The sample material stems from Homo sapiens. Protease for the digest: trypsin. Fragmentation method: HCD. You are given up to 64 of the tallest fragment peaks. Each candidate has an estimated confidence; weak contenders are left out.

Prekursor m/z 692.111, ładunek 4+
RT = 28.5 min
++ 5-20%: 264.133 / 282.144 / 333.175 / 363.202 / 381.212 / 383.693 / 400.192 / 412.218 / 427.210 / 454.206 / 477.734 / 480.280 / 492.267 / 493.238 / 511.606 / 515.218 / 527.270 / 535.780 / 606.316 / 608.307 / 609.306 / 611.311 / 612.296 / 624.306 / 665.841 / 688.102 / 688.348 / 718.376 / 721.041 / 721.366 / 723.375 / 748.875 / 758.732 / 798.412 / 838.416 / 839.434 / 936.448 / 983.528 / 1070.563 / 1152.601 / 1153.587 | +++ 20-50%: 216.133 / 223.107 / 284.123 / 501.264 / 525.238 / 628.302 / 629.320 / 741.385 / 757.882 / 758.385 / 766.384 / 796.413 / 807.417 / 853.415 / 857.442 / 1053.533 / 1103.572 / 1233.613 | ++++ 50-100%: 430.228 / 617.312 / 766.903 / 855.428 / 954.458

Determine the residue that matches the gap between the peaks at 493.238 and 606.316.
A residue mass of 113.084, that of leucine or isoleucine (L/I), matches the observed gap of 113.078.

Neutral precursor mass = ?
The expression (m/z − 1.00728) × 4 evaluates to 2764.415 Da.

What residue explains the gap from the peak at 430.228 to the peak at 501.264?
The interval measures 71.036 and matches alanine (A), residue mass 71.037.

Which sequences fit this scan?
- YSKNILDRQDPPSVVVTSHQAPGEK: secure

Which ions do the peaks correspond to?
333.175  y3
430.228  y4
501.264  y5
629.320  y6
766.384  y7
383.693  y7²⁺
853.415  y8
427.210  y8²⁺
954.458  y9
477.734  y9²⁺
1053.533  y10
527.270  y10²⁺
1152.601  y11
718.376  y14²⁺
766.903  y15²⁺
511.606  y15³⁺
796.413  y22³⁺
493.238  b4
606.316  b5
1233.613  b10
617.312  b10²⁺
665.841  b11²⁺
757.882  b13²⁺
807.417  b14²⁺
412.218  y4-H2O
611.311  y6-H2O
612.296  y6-NH3
936.448  y9-H2O
758.385  y15-NH3²⁺
608.307  b10-H2O²⁺
748.875  b13-H2O²⁺
798.412  b14-H2O²⁺
223.107  a2
216.133  internal SK
264.133  internal PPS-H2O
282.144  internal PPS
284.123  internal PGE
381.212  internal PPSV
400.192  internal DRQ
454.206  internal TSHQ
480.280  internal PPSVV
515.218  internal DRQD

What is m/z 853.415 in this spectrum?
m/z: 853.415 | Ion: y8 | Description: the last 8 residues (SHQAPGEK), charge 1+